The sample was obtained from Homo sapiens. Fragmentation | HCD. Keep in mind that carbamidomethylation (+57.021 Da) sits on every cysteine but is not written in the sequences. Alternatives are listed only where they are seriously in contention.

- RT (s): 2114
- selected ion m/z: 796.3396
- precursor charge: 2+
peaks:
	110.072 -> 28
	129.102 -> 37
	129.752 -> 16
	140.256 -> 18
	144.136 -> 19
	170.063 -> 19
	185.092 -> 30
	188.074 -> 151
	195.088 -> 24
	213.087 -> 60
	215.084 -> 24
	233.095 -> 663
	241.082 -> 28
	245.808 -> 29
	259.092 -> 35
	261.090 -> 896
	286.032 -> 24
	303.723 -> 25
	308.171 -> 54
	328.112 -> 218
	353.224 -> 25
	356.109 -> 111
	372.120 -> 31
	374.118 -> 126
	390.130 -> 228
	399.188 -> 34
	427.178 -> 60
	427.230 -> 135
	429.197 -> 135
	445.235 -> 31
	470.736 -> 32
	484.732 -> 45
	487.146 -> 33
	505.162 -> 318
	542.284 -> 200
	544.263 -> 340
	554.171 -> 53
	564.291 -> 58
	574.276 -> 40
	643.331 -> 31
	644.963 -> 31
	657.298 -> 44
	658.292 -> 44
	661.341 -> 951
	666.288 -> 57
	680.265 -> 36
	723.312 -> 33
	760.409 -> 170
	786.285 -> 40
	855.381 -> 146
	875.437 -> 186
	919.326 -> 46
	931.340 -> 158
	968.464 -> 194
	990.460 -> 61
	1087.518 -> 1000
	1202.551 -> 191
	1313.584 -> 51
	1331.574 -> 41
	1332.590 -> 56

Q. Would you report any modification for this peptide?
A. No modification to report.

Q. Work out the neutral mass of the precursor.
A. The calculation (m/z − 1.00728) × 2 returns 1590.665 Da.

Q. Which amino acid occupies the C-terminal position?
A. Threonine [T].

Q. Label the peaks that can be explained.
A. 427.230 y4, 564.291 y5, 661.341 y6, 760.409 y7, 875.437 y8, 990.460 y9, 1087.518 y10, 544.263 y10^2, 1202.551 y11, 1331.574 y12, 666.288 y12^2, 261.090 b2, 390.130 b3, 505.162 b4, 931.340 b8, 680.265 b12^2, 643.331 y6-H2O, 1313.584 y12-H2O, 657.298 y12-H2O^2, 372.120 b3-H2O, 487.146 b4-H2O, 233.095 a2, 185.092 internal-DP-CO, 195.088 internal-HG, 213.087 internal-DP, 241.082 internal-EE-H2O, 259.092 internal-EE, 308.171 internal-GHI, 328.112 internal-DPD, 356.109 internal-EED-H2O, 374.118 internal-EED, 429.197 internal-PHGH, 542.284 internal-PHGHI, 110.072 imm(H)

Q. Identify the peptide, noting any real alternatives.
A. MEEDPDDVPHGHIT
Estimated confidence: 0.99

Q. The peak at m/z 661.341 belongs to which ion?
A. The ion y6 accounts for m/z 661.341: the last 6 residues (PHGHIT), charge 1+.

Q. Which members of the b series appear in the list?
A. b2, b3, b4, b8 and b12.

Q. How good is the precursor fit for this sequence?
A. theoretical_mz=796.3383; error=+1.6 ppm.